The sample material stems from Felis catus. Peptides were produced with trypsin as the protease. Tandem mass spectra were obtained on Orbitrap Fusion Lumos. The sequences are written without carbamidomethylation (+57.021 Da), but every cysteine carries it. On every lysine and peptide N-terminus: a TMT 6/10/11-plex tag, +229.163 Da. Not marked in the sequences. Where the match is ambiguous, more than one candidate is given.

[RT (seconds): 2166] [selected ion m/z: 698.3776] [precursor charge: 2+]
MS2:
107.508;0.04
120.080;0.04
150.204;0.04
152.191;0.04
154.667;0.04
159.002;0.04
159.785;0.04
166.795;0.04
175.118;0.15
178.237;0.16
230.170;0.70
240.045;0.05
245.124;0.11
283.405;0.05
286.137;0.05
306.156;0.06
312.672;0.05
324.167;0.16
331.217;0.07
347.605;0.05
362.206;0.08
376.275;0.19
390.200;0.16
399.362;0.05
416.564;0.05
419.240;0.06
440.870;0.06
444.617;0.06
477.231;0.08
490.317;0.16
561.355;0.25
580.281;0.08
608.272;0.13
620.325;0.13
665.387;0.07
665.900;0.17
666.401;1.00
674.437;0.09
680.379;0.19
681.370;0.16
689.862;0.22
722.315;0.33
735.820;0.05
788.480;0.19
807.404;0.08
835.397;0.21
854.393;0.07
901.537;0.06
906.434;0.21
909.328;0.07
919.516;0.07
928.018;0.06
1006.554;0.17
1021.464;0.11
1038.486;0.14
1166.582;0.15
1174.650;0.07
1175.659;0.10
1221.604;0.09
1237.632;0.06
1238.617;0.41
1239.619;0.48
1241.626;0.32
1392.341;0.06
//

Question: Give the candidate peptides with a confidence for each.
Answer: CSMNLANK 99%

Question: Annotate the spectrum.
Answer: 230.170 = tag ion, 722.315 = b4, 561.355 = y3, 689.862 = prec-17^2+, 835.397 = b5, 906.434 = b6, 376.275 = y1, 788.480 = y5, 1006.554 = y7, 490.317 = y2, 390.200 = b1, 608.272 = b3, 674.437 = y4, 362.206 = a1, 477.231 = b2, 807.404 = a5, 580.281 = a3, 919.516 = y6

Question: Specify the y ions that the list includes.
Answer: y1, y2, y3, y4, y5, y6 and y7.

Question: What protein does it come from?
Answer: LIM zinc-binding domain-containing protein (FHL1, A0ABI7WN21), residues 301 to 308.